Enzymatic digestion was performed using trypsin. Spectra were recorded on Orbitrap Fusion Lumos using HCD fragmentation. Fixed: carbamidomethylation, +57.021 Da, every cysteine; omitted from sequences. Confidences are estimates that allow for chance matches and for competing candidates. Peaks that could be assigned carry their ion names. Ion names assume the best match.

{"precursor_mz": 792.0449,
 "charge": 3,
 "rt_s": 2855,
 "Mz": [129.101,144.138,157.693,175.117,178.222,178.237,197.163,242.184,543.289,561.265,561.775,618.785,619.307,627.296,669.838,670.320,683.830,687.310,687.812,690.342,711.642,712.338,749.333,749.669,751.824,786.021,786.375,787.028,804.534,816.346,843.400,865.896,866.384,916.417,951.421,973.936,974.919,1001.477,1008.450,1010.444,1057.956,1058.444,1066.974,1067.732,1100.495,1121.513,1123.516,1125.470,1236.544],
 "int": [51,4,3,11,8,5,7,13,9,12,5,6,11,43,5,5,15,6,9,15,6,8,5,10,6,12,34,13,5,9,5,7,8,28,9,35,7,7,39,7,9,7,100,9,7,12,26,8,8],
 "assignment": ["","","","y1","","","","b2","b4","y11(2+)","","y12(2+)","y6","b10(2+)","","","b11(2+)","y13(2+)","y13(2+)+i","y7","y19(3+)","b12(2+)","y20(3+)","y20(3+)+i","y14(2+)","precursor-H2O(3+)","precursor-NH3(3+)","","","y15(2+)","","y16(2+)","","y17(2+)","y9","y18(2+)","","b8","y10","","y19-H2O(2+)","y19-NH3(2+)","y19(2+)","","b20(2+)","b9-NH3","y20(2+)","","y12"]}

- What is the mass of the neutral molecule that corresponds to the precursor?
  Mass (neutral) 2373.113 Da, computed as (m/z − 1.00728) × 3.

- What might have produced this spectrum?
  KIWDTVEEHDIGCTAGSGKDR
ID confidence: 0.99